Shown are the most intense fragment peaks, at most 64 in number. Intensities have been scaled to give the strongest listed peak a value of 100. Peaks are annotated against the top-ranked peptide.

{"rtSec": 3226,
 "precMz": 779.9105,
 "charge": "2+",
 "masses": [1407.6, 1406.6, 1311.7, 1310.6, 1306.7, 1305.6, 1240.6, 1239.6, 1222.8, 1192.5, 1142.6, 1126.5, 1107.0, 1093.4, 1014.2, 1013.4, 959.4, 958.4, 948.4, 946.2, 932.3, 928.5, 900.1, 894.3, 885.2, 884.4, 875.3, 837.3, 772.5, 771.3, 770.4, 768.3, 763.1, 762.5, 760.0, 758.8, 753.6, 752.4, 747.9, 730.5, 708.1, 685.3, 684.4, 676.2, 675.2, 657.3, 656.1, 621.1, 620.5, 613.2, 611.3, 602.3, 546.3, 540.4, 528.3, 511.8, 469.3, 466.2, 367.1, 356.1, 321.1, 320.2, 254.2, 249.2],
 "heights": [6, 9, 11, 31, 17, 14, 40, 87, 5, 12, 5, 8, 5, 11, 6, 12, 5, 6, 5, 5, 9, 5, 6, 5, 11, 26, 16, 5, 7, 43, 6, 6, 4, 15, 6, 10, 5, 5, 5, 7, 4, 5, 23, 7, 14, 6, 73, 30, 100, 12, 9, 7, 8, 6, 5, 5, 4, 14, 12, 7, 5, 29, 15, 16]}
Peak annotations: y2 254.2; y3 367.1; y4 466.2; y5 613.2; y6 684.4; y8 884.4; y9 1013.4; y10 1142.6; y11 1239.6; y11²⁺ 620.5; y12 1310.6; y12²⁺ 656.1; b2 249.2; b3 320.2; b5 546.3; b6 675.2; b8 875.3; b10 1093.4; b11 1192.5; b12 1305.6; b13 1406.6; y11-H2O²⁺ 611.3; b5-H2O 528.3; b7-H2O 770.4; b9-H2O 928.5; b6+i 676.2; y6+i 685.3; y11+i 1240.6; y12+i 1311.7; b13+i 1407.6
Shortlist:
#1 TFAPEEISAM[Oxidation]VLTK[Label:13C(6)] (0.99)
Molecular formula: C63[13C]6H113N15O23S
Precursor mass error: +0.6 ppm
Order not fixed by the main ion series: T1-F2, I7-S8

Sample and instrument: Species sampled: Mus musculus. Conditions of this sample: treatment: pulsed SILAC heavy lysine diet. Protease used: trypsin. The spectra were recorded with CID fragmentation. Fragment masses are of low resolution, good to about 0.5 m/z.